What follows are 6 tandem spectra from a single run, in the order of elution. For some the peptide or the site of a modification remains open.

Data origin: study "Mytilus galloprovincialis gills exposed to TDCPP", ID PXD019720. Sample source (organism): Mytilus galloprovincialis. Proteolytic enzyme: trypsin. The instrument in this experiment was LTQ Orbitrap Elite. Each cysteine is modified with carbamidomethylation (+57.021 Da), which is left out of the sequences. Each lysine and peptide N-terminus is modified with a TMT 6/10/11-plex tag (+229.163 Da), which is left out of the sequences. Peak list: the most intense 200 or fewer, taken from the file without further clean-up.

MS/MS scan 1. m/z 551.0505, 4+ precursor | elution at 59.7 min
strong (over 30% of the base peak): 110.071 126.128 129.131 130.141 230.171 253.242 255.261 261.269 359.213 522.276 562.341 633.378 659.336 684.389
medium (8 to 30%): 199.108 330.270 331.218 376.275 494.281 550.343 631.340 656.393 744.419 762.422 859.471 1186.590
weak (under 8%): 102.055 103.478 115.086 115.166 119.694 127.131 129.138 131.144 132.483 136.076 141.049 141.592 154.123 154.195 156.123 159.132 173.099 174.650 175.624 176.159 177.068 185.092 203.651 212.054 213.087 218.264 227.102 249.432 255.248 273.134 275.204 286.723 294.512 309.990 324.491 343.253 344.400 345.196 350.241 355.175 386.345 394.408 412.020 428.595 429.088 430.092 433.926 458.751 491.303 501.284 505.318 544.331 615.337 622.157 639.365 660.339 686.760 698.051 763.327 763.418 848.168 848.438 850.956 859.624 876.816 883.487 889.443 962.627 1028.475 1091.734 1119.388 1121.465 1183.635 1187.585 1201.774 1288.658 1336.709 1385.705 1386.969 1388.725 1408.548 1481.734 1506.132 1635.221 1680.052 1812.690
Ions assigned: 376.275 y(1) +K; 505.318 y(2) +E; 562.341 y(3) +G; 633.378 y(4) +A; 762.422 y(5) +E; 859.471 y(6) +P; 359.213 b(1) +E; 522.276 b(2) +Y; 659.336 b(3) +H; 544.331 y(3)-18; 331.218 a(1); 494.281 a(2); 631.340 a(3); 185.092 int. PD-28; 199.108 int. PE-28; 213.087 int. PD; 227.102 int. PE; 684.389 int. PDKN; 102.055 imm. E; 110.071 imm. H; 136.076 imm. Y; 230.171 cleaved tag; 126.128 tag reporter; 127.131 tag reporter; 129.131 tag reporter; 129.138 tag reporter; 130.141 tag reporter; 131.144 tag reporter; 660.339 b(3) isotope
Possible peptides:
1. EYHPDKNPEAGEK - 0.99
Calculated monoisotopic mass: 2200.1733 Da
Precursor error: -0.2 ppm

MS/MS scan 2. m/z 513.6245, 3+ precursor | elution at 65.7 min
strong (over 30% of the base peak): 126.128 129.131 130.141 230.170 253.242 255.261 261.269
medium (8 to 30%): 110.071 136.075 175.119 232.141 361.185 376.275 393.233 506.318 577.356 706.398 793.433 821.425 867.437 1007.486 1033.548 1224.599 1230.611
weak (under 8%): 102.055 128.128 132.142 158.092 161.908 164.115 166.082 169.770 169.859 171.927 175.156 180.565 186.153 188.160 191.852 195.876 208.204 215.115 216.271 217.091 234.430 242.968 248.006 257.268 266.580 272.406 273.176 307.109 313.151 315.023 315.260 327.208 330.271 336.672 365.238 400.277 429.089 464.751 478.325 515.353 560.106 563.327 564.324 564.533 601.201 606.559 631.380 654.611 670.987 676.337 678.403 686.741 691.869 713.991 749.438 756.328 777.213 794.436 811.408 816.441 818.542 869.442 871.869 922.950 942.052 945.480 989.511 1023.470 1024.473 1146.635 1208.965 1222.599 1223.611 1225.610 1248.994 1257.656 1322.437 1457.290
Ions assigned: 376.275 y(1) +K; 1033.548 y(7); 1146.635 y(8) +I; 393.233 b(1) +Y; 506.318 b(2) +I; 577.356 b(3) +A; 706.398 b(4) +E; 821.425 b(5) +D; 1007.486 b(7) +AD; 515.353 y(2)-17; 816.441 y(5)-17; 945.480 y(6)-17; 365.238 a(1); 478.325 a(2); 678.403 a(4); 793.433 a(5); 102.055 imm. E; 136.075 imm. Y; 230.170 cleaved tag; 126.128 tag reporter; 128.128 tag reporter; 129.131 tag reporter; 130.141 tag reporter; 794.436 a(5) isotope
Possible peptides:
1. YIAEDADRK - 0.99
Calculated monoisotopic mass: 1537.8506 Da
Precursor error: +0.7 ppm

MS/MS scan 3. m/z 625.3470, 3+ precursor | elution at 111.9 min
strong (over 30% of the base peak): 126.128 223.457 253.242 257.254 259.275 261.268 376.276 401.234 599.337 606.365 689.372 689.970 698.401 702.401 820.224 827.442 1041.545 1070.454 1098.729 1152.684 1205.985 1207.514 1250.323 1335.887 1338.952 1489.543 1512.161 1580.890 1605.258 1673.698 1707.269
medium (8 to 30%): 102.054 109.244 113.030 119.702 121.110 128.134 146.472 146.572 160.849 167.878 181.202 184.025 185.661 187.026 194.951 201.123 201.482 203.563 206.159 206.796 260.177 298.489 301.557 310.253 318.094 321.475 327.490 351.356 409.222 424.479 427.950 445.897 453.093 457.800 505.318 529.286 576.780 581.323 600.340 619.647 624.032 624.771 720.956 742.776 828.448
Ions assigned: 376.276 y(1) +K; 505.318 y(2) +E; 606.365 y(3) +T; 401.234 b(2) +GN; 599.337 b(4) +PT; 698.401 b(5) +V; 827.442 b(6) +E; 1041.545 b(8) +VD; 702.401 y(4)-18; 581.323 b(4)-18; 102.054 imm. E; 126.128 tag reporter; 128.134 tag reporter; 600.340 b(4) isotope; 828.448 b(6) isotope
Possible peptides:
1. GNPTVEVDLNTEK - 0.99
Calculated monoisotopic mass: 1873.0199 Da
Precursor error: -0.4 ppm

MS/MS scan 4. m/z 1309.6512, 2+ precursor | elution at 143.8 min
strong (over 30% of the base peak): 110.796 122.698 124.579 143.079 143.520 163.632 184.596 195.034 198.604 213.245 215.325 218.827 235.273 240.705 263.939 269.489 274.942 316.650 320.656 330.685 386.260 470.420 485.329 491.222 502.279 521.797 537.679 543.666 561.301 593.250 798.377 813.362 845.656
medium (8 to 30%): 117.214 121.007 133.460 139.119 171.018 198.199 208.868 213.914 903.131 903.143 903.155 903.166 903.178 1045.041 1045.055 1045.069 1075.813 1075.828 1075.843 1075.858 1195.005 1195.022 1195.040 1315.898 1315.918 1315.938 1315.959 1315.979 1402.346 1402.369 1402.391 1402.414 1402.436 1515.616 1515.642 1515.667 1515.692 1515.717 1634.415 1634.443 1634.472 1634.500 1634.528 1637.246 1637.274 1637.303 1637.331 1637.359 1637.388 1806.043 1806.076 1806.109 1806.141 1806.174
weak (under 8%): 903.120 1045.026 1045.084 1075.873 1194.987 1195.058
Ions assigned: 561.301 y(5); 386.260 b(2) +GV; 485.329 b(3) +V
Possible peptides:
1. GVVPLAGTDNECTTQGLDGLSER - 0.60
2. something unlisted - 0.40

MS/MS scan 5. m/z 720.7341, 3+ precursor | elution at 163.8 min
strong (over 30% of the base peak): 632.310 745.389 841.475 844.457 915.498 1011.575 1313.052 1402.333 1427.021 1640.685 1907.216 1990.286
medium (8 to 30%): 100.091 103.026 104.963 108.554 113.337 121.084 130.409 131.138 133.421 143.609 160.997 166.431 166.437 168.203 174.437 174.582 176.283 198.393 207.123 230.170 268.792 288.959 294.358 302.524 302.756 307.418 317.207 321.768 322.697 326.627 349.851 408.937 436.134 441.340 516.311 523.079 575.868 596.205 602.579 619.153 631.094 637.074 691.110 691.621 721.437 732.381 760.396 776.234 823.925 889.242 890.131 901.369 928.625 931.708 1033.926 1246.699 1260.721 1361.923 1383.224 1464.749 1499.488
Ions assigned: 516.311 y(4); 841.475 y(7) +PLD; 1011.575 y(9) +GI; 632.310 b(4); 745.389 b(5) +I; 844.457 b(6) +V; 915.498 b(7) +A; 230.170 cleaved tag; 131.138 tag reporter
Possible peptides:
1. GTEDIVAPHGIPLDLLDR - 0.90
Calculated monoisotopic mass: 2159.1789 Da
Precursor error: +0.7 ppm

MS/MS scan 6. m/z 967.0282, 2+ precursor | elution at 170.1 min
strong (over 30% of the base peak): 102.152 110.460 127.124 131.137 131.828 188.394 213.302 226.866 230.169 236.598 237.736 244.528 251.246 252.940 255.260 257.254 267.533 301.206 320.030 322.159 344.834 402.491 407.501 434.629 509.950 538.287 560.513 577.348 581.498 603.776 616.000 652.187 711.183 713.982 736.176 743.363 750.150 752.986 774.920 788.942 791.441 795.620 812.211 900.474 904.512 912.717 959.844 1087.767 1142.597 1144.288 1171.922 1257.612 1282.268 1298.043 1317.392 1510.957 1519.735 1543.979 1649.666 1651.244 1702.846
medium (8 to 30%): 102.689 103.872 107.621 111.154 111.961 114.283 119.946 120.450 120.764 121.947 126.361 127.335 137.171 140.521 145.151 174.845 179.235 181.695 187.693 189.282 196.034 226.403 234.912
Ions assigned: 900.474 y(8); 1142.597 y(10) +LE; 1257.612 y(11) +D; 1519.735 y(13) +YV; 301.206 b(1) +A; 577.348 b(3) +IY; 791.441 b(5) +VD; 904.512 b(6) +L; 230.169 cleaved tag; 127.124 tag reporter; 131.137 tag reporter
Possible peptides:
1. AIYVDLEPSVVDEVR - 0.90
Calculated monoisotopic mass: 1932.0407 Da
Precursor error: +0.6 ppm